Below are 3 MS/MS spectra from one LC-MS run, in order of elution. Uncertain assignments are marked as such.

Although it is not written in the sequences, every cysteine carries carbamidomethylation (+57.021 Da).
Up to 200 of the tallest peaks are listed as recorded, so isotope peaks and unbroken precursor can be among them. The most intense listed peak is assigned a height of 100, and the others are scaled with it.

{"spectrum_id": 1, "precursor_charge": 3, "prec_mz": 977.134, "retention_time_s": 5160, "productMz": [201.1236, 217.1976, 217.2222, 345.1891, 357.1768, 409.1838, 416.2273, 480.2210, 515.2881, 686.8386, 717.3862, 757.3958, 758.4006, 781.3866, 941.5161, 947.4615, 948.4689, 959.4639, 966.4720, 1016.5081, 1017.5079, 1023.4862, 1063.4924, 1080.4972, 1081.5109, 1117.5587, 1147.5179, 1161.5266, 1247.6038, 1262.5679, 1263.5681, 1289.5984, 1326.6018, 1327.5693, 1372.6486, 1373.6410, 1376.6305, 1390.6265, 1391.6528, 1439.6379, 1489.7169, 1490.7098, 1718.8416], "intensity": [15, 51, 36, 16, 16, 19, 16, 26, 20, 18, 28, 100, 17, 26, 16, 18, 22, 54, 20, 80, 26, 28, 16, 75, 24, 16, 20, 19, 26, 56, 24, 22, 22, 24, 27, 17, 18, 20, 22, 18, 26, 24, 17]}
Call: SVLNEGEREFGATVIDMGGGQTTVASM[+15.9949]R selected as M+1 90%
Labelled peaks:
345.1891  y(3)-CH4SO
357.1768  LNE internal
409.1838  y(3)
480.2210  y(4)
515.2881  y(5)-CH4SO
686.8386  b(13)-H2O(2+)
717.3862  y(7)-CH4SO
781.3866  y(7)
948.4689  y(9)-H2O
966.4720  y(9)
1016.5081  y(11)-CH4SO
1017.5079  y(11)-CH4SO iso1
1023.4862  y(10)
1063.4924  y(11)-NH3
1080.4972  y(11)
1161.5266  b(10)
1262.5679  y(13)-CH4SO
1263.5681  y(13)-CH4SO iso1
1289.5984  b(12)
1326.6018  y(13)
1372.6486  b(13)-H2O
1373.6410  b(13)-H2O iso1
1390.6265  b(13)
1439.6379  y(14)
1489.7169  b(14)
1490.7098  b(14) iso1

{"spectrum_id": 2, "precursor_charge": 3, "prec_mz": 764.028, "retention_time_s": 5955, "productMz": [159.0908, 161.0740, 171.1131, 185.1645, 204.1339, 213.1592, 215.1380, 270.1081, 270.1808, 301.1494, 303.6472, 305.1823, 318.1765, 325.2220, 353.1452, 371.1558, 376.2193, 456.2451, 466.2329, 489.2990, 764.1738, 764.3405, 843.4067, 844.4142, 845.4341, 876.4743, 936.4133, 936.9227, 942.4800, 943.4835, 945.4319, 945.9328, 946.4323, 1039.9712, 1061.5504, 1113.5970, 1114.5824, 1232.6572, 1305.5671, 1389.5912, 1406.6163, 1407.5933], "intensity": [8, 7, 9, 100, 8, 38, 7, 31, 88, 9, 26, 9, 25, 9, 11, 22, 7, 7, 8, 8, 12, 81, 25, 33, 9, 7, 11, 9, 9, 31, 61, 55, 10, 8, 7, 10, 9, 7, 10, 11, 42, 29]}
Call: VIGMPGDTITYENDMLSINGK + a sodium ion in place of a proton (+21.982 Da) (site open) 40%
Labelled peaks:
171.1131  IG internal
185.1645  a(2)
204.1339  y(2)
213.1592  b(2)
215.1380  TI internal
270.1081  PGD internal
270.1808  b(3)
301.1494  y(3)-NH3
318.1765  y(3)
371.1558  PGDT internal
945.4319  y(17)(2+)
945.9328  y(17)(2+) iso1
946.4323  y(17)(2+) iso2
1305.5671  y(11)
1389.5912  y(12)-NH3
1406.6163  y(12)

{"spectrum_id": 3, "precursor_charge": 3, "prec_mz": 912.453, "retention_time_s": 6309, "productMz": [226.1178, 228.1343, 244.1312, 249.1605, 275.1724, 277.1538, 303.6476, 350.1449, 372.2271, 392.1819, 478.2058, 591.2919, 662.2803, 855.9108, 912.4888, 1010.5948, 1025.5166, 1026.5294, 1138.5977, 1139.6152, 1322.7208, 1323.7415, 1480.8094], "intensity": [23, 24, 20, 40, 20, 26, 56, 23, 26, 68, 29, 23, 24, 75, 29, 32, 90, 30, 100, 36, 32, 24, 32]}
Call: LNQM[+15.9949]STFWTESAAILSDTYNGKIK selected as M+1 60%
Labelled peaks:
228.1343  b(2)
1025.5166  y(9)
1138.5977  y(10)
1322.7208  y(12)
1480.8094  y(14)

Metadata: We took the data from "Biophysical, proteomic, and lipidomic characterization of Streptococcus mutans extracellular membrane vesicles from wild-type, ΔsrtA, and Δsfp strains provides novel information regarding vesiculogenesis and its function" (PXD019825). Organism of origin: Streptococcus mutans serotype C. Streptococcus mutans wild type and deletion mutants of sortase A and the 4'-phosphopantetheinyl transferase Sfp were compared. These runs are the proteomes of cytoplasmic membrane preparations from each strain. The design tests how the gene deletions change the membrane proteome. Experimental condition: material: cytoplasmic membrane; medium: Terleckyj defined medium; genotype: sfp deletion. Digestion of the proteins employed trypsin. The spectra were recorded on Q Exactive HF.